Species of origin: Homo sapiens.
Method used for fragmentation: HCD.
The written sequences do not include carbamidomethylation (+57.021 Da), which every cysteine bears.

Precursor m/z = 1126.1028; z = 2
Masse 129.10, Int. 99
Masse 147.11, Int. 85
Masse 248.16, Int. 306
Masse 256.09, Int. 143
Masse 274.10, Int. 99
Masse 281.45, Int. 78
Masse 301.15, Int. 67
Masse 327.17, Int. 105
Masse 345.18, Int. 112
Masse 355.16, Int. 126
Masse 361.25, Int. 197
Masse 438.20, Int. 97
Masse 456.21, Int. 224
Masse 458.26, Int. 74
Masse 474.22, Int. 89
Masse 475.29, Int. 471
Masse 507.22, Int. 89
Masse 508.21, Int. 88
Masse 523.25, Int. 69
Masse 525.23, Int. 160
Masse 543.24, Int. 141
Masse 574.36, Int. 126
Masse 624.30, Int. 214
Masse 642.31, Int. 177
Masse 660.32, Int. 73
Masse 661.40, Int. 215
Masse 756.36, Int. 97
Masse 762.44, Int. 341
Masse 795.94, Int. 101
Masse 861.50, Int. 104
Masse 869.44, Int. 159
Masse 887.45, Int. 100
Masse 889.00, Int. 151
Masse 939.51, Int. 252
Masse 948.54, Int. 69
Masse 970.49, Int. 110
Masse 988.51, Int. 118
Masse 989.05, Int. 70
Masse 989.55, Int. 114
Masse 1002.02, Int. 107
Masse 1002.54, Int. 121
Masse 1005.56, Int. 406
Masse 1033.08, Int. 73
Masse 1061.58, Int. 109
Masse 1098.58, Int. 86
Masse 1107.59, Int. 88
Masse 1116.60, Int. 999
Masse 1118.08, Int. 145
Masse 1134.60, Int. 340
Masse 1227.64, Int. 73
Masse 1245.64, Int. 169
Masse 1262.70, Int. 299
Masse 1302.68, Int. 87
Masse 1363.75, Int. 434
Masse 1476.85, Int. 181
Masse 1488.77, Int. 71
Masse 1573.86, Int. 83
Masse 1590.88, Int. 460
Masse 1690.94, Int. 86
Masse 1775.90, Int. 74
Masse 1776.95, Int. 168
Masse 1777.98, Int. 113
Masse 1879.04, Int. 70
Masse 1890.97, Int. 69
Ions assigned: y1 +K = 147.11 | y2 +T = 248.16 | y3 +L = 361.25 | y4 +N = 475.29 | y5 +V = 574.36 | y6 +S = 661.40 | y7 +T = 762.44 | y8 +V = 861.50 | y9 +S = 948.54 | y10 +G = 1005.56 | y11 +E = 1134.60 | y12 +K = 1262.70 | b16 = 1776.95 | b17 +N = 1890.97 | b18 2+ +L = 1002.54 | y1-H2O = 129.10 | y4-NH3 = 458.26 | y11-H2O = 1116.60 | int(EGS-H2O) = 256.09 | int(EGS) = 274.10 | int(SVN) = 301.15 | int(GSVT) = 345.18
Potential peptides:
1. (carb)-RLQSNPHLKEGSVTSVNLTK 0.90
Calculated mass: 2250.2080 Da; Precursor mass error: -7.5 ppm; Explained intensity: 47%; Protein match: Aminoacylase-1 (ACY1, Q03154); Protein positions: 236-255; Measured neutral mass: 2250.191 Da; Residues whose order the peaks leave open: R1-L8